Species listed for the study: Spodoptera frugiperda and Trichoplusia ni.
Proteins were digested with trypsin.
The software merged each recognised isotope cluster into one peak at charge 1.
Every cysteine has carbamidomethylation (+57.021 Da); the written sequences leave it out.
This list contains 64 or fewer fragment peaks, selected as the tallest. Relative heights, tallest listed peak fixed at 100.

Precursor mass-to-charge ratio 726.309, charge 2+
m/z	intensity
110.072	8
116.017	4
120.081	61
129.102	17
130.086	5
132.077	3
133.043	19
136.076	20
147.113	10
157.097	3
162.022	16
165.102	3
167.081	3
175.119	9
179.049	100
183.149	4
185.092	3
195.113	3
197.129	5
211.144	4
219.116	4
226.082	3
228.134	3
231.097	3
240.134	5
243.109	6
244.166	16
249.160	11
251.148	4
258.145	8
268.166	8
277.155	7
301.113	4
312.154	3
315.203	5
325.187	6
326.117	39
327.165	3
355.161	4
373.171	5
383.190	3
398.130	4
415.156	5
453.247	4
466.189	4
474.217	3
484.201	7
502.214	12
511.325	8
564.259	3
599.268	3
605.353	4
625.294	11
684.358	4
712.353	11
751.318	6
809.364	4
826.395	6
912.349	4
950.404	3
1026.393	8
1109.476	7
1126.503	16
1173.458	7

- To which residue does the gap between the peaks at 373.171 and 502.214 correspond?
  Difference 129.043, in line with glutamate (E) (residue mass 129.043).

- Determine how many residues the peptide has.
  The peptide is 12 residues long.

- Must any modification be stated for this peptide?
  No.

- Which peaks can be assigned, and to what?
  179.05 = y1 +C, 326.12 = y2 +F, 950.40 = y8, 258.15 = b2 +KE, 373.17 = b3 +D, 502.21 = b4 +E, 599.27 = b5 +P, 712.35 = b6 +L, 826.40 = b7 +N, 1126.50 = b10 +QGD, 240.13 = b2-H2O, 355.16 = b3-H2O, 484.20 = b4-H2O, 809.36 = b7-NH3, 1109.48 = b10-NH3, 474.22 = a4, 684.36 = a6, 183.15 = int(PL-CO), 211.14 = int(PL), 228.13 = int(LN), 243.11 = int(NQ), 301.11 = int(QGD), 325.19 = int(PLN), 415.16 = int(NQGD), 453.25 = int(PLNQ), 625.29 = int(PLNQGD), 120.08 = F immonium, 133.04 = C(cam) immonium

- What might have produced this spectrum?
  1. KEDEPLNQGDFC, high